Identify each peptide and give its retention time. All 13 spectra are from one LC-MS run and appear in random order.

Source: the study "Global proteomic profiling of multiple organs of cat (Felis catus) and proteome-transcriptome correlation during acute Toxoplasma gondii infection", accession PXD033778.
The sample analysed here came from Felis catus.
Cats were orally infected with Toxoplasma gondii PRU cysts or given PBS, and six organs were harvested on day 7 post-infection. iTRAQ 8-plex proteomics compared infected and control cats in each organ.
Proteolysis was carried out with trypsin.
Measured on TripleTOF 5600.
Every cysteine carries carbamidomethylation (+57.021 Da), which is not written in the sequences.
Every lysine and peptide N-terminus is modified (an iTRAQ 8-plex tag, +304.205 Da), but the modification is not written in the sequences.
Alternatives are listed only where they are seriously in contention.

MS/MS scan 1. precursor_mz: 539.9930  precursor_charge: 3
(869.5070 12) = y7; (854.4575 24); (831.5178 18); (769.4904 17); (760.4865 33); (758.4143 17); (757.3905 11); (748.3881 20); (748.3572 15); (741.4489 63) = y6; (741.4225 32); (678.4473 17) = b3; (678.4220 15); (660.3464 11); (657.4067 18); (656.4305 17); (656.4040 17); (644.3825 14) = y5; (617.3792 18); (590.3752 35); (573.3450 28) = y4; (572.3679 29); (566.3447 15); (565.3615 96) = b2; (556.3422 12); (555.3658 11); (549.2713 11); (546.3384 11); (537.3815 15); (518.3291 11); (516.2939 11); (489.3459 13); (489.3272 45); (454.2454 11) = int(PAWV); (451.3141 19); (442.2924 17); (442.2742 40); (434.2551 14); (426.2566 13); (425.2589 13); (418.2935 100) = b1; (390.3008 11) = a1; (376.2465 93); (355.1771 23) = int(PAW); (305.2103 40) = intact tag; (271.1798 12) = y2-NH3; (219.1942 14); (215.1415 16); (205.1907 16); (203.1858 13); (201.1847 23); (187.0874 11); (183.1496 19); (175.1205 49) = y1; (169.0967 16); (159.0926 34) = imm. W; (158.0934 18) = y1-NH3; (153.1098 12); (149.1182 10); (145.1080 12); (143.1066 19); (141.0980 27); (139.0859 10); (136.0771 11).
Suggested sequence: IFIAQPAWVLR
Confidence in the match: almost certain, 99%
Not ruled out: none
RT: 48.7 min

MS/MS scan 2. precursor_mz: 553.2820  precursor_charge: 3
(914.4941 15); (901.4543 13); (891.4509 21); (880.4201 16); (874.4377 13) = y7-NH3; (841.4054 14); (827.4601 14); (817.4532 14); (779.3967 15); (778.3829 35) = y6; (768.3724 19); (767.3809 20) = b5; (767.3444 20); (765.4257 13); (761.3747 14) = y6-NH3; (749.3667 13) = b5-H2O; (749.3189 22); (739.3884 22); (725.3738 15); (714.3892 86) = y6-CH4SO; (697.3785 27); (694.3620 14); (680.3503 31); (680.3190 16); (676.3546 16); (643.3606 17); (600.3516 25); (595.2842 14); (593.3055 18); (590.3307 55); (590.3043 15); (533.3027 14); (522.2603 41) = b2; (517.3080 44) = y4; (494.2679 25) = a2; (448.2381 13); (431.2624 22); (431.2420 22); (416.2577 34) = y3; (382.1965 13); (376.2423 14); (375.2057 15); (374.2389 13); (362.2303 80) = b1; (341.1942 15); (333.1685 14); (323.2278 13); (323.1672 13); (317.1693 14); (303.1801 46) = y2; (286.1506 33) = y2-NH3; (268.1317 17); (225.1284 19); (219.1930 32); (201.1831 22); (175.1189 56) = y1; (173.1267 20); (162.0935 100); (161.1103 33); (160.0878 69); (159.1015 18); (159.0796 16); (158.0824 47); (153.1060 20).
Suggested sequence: GCTGSLNM(+15.99)TLQR
Confidence in the match: highly likely, 90%
Not ruled out: none
RT: 19.2 min

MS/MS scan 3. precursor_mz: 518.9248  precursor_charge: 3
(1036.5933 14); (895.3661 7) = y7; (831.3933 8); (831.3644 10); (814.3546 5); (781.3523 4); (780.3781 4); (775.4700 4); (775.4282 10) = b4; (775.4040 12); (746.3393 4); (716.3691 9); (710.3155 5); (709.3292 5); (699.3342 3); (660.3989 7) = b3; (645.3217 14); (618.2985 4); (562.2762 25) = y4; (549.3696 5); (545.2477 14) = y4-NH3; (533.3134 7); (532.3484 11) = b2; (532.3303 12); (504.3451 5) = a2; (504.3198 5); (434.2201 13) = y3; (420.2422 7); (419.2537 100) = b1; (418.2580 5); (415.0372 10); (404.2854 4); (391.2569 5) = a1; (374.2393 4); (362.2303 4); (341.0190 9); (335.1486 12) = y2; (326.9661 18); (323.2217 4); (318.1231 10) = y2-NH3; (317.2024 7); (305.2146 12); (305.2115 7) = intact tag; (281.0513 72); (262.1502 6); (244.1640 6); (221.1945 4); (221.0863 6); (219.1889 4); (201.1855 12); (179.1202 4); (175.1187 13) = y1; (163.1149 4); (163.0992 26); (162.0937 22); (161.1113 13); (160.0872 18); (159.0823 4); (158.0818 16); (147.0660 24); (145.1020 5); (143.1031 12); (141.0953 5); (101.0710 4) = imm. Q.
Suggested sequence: NLQDAM(+15.99)QVCR
Confidence in the match: almost certain, 99%
Not ruled out: none
RT: 17.2 min

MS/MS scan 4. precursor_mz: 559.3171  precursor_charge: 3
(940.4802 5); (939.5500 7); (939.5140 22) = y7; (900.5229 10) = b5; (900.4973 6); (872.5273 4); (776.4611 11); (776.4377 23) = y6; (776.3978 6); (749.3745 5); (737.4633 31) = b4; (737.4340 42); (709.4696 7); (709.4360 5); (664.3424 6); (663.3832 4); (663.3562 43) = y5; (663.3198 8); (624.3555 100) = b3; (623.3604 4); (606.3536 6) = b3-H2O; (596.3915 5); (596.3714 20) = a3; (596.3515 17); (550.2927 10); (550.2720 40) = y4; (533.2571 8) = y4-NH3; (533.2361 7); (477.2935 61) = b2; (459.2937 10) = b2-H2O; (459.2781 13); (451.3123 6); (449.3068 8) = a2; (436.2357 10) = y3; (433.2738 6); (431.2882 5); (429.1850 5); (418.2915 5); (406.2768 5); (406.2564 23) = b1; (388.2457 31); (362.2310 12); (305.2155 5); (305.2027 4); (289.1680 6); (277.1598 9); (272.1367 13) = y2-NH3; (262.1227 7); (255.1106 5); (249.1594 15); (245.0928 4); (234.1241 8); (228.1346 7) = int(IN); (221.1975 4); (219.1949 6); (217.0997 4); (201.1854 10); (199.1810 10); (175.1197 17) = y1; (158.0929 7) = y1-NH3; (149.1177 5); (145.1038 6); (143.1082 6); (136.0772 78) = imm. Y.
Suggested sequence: TAFLYLINFNR
Confidence in the match: almost certain, 99%
Not ruled out: none
RT: 50.9 min

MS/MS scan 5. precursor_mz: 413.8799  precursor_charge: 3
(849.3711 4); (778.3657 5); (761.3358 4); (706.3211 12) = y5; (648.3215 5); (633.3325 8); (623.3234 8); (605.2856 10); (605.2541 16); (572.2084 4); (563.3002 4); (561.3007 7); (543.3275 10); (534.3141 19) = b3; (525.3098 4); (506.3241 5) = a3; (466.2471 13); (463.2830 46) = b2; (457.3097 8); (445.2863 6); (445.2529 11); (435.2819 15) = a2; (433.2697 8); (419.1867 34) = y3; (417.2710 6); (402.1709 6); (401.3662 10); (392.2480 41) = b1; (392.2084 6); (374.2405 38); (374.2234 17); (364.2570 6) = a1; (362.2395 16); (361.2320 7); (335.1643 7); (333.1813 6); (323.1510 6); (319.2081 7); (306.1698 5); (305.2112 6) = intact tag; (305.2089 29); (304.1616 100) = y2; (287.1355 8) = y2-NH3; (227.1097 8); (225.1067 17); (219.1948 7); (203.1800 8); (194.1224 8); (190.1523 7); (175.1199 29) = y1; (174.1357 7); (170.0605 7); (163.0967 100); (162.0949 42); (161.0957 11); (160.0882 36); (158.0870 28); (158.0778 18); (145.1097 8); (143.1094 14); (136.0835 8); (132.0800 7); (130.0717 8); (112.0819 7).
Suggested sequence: SAATWDER
Confidence in the match: almost certain, 98%
Not ruled out: none
RT: 18.1 min

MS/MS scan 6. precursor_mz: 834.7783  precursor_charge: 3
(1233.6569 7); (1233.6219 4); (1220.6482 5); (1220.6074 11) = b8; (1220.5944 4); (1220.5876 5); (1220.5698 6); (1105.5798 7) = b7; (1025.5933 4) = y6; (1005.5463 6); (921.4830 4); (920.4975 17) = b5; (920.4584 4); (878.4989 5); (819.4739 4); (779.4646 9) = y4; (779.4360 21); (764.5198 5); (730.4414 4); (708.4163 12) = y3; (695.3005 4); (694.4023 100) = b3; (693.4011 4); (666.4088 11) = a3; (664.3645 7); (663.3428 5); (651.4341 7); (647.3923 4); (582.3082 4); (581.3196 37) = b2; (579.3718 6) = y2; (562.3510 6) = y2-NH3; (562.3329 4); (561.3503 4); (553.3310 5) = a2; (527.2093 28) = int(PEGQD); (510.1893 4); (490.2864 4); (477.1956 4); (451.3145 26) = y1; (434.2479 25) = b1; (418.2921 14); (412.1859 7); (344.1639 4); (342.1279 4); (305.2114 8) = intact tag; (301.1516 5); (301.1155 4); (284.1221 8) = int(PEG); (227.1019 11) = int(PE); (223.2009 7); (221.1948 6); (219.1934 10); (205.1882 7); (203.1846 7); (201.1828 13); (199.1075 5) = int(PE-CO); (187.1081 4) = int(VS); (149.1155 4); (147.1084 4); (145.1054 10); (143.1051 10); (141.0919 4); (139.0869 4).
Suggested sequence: EFLPEGQDVSAFVAEQK
Confidence in the match: almost certain, 99%
Not ruled out: none
RT: 40.6 min

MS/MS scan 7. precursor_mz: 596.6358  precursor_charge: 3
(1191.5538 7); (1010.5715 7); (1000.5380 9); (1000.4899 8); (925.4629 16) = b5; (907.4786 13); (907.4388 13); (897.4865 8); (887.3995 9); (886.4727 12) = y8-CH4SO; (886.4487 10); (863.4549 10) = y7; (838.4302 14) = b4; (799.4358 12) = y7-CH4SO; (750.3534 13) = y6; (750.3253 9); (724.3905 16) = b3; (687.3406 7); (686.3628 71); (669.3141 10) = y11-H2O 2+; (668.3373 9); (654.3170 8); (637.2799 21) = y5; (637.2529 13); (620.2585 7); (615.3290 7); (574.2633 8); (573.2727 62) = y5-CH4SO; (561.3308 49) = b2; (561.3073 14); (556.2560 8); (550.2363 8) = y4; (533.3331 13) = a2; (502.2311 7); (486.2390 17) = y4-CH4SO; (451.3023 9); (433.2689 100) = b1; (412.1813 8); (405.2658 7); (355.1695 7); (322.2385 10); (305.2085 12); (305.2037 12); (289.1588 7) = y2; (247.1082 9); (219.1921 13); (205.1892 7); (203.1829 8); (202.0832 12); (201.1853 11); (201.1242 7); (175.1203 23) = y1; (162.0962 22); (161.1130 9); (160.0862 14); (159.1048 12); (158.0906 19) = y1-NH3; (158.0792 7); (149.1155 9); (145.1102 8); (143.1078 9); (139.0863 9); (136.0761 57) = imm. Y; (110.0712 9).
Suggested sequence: QQYNSLLSNM(+15.99)NR
Confidence in the match: almost certain, 99%
Not ruled out: none
RT: 23.4 min

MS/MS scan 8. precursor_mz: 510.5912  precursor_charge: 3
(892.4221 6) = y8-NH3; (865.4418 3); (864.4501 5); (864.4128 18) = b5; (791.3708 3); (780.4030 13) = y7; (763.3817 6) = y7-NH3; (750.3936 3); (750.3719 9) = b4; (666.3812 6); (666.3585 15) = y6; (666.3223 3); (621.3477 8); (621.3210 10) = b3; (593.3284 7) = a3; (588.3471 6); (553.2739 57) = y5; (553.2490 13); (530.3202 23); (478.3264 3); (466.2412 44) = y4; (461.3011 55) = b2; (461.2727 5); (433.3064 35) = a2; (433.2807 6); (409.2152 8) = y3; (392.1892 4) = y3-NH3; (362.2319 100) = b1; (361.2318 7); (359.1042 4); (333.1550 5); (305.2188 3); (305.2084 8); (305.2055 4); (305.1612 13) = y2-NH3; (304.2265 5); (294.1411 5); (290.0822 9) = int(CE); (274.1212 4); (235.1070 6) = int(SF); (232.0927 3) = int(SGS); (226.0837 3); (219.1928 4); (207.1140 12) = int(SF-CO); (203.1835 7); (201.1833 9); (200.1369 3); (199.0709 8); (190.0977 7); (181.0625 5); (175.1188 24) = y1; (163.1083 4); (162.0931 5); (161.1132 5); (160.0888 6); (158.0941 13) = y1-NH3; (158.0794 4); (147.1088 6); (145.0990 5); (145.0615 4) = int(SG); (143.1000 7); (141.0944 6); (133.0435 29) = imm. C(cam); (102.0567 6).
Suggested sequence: GVCENLSGSFR
Confidence in the match: almost certain, 99%
Not ruled out: none
RT: 25.0 min

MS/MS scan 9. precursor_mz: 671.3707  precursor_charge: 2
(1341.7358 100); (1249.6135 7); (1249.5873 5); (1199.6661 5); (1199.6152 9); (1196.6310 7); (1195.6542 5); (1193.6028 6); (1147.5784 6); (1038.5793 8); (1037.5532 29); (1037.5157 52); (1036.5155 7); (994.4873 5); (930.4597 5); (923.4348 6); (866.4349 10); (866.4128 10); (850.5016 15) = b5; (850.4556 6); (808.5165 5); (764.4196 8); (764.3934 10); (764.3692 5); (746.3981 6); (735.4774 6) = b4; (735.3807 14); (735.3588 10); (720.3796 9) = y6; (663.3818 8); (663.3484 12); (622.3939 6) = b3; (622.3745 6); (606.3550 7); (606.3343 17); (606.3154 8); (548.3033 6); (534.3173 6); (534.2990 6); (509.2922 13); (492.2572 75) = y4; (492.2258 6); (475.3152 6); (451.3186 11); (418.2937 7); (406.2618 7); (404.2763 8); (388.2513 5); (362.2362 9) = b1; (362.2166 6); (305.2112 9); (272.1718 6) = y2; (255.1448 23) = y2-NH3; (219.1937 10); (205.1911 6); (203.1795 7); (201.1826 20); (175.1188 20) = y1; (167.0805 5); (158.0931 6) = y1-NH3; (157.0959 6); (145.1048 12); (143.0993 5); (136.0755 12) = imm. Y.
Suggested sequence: GFLIDGYPR
Confidence in the match: almost certain, 99%
Not ruled out: none
RT: 33.6 min

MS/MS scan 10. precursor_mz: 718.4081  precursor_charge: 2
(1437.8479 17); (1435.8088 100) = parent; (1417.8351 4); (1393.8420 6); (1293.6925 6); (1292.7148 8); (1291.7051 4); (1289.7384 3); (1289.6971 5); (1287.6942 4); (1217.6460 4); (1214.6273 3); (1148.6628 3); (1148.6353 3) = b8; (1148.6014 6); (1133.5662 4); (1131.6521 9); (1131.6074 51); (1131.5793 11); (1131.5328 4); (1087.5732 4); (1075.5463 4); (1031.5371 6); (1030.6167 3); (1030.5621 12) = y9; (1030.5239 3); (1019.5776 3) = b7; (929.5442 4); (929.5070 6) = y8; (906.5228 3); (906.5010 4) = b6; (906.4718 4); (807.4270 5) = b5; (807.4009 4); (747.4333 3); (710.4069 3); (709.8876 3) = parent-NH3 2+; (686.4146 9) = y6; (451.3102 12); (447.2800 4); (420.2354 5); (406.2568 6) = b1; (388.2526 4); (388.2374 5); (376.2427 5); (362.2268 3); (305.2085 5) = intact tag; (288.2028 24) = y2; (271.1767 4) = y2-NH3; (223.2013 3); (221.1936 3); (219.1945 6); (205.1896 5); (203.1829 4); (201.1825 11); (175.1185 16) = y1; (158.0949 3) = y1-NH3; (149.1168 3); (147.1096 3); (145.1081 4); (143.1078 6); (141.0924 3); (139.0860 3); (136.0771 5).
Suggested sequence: TTGWGVLEIR
Confidence in the match: almost certain, 99%
Not ruled out: none
RT: 38.3 min

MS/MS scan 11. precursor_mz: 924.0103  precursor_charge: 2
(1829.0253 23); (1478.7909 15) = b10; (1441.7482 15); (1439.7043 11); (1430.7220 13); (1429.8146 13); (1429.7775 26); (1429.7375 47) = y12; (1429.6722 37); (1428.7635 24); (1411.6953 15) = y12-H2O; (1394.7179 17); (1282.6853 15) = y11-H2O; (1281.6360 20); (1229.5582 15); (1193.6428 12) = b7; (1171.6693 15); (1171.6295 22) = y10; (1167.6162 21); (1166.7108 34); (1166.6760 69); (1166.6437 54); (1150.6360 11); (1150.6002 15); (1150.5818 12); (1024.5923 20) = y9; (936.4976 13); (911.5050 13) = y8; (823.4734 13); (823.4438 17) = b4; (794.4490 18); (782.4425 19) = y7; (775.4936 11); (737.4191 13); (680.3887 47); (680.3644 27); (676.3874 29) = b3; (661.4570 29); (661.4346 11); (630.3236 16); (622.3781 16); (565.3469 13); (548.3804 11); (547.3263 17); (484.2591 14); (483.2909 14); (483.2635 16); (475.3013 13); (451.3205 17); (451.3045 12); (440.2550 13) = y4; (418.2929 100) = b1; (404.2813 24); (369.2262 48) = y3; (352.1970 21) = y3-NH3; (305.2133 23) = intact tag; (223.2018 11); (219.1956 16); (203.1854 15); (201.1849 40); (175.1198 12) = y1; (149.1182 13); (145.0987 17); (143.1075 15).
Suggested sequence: IEEFLEQTLAPPR
Confidence in the match: almost certain, 99%
Not ruled out: none
RT: 52.9 min

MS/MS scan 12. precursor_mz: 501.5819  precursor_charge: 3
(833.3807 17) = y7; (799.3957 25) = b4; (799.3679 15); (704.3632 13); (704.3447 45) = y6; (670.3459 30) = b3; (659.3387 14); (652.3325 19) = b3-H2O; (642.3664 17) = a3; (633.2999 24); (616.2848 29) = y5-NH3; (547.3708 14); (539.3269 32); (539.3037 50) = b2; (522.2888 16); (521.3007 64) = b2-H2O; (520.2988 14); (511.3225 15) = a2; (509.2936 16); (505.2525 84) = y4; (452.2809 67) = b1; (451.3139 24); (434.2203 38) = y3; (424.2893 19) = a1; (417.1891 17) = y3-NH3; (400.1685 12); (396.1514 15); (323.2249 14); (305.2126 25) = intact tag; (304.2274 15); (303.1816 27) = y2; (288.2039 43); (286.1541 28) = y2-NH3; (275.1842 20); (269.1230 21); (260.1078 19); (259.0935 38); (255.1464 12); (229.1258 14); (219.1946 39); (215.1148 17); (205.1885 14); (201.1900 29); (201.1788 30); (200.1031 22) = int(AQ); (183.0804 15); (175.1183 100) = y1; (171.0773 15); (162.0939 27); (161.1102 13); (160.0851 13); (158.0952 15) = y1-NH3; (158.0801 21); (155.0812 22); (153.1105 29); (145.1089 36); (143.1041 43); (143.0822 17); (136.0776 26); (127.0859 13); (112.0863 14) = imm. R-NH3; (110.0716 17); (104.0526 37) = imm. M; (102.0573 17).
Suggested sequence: FSMEAQAMQR
Confidence in the match: almost certain, 99%
Not ruled out: none
RT: 27.6 min

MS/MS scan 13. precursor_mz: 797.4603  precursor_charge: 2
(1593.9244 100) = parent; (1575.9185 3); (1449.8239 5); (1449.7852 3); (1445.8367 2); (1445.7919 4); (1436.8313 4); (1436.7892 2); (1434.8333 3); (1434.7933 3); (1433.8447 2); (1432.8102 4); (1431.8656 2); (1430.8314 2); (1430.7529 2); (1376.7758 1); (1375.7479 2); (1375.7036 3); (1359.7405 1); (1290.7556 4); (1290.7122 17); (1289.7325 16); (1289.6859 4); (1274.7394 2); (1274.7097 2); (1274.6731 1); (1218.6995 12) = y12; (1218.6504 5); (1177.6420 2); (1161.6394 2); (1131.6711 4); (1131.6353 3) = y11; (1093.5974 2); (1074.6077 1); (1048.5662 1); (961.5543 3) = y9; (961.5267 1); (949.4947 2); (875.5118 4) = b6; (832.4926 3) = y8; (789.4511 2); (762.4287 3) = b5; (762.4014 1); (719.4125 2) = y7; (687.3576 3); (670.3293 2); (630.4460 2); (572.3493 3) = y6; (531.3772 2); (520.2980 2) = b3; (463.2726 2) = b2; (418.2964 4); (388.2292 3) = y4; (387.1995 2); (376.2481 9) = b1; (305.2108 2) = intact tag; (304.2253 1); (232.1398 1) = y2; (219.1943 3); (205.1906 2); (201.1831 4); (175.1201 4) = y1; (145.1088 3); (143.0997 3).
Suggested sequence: ASGIELFAIGVGR
Confidence in the match: almost certain, 99%
Not ruled out: none
RT: 43.9 min